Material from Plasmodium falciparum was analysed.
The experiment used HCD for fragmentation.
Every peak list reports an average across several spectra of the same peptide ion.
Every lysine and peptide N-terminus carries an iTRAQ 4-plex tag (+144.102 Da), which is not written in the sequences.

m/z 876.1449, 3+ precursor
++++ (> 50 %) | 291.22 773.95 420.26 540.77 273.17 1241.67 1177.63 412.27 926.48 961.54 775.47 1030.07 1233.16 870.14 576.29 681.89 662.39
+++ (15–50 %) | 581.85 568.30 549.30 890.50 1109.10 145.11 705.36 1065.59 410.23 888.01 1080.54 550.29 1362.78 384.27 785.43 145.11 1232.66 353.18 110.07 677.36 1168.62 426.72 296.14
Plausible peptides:
  QHSAHFLDAIAEKDILEEK [99%]
Mods: only the fixed ones
Formula: C109[13C]9H188N29[15N]3O35
Organism: Plasmodium falciparum
Order not fixed by the main ion series: L7-D8, A11-E12
What each peak is: 110.07: imm. H, 145.11: tag ion, 273.17: b1+, 291.22: y1+, 296.14: int HSA, 353.18: b5++, 410.23: b2+, 420.26: y2+, 426.72: b6++, 540.77: b8++, 549.30: y3+, 550.29: b4-H2O+, 568.30: b4+, 576.29: b9++, 581.85: y7++, 662.39: y4+, 677.36: a5+, 681.89: y9++, 705.36: b5+, 773.95: y11++, 775.47: y5+, 785.43: y18+++, 870.14: precursor-H2O+++, 888.01: y13++, 890.50: y6+, 926.48: b14++, 961.54: y14++, 1030.07: y15++, 1065.59: y16++, 1080.54: b8+, 1109.10: y17++, 1168.62: b18++, 1177.63: y18++, 1362.78: y9+